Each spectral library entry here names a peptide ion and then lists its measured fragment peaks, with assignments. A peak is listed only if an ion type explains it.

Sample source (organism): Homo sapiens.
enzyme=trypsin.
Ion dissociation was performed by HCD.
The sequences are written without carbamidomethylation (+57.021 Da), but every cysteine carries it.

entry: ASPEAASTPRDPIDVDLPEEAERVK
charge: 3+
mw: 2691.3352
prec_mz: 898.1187
msms:
  - [159.076, 89, "b2"]
  - [199.107, 178, "internal TP"]
  - [227.102, 424, "internal PE"]
  - [298.139, 318, "internal PEA"]
  - [369.175, 120, "internal PEAA"]
  - [385.170, 89, "b4"]
  - [456.208, 98, "b5"]
  - [479.252, 559, "y8++"]
  - [535.794, 114, "y9++"]
  - [602.362, 88, "y5"]
  - [731.405, 134, "y6"]
  - [845.428, 150, "y23+++"]
  - [860.446, 161, "y7"]
  - [908.444, 118, "b18-NH3++"]
  - [957.498, 1000, "y8"]
  - [989.513, 102, "y17++"]
  - [1070.581, 230, "y9"]
  - [1083.556, 275, "y19++"]
  - [1119.071, 270, "y20++"]
  - [1154.589, 229, "y21++"]
  - [1185.609, 170, "y10"]
  - [1219.110, 114, "y22++"]
  - [1219.615, 192, "y22++ iso1"]
  - [1267.637, 149, "y23++"]
  - [1284.679, 124, "y11"]
  - [1622.763, 116, "b16"]
Certainty: 99%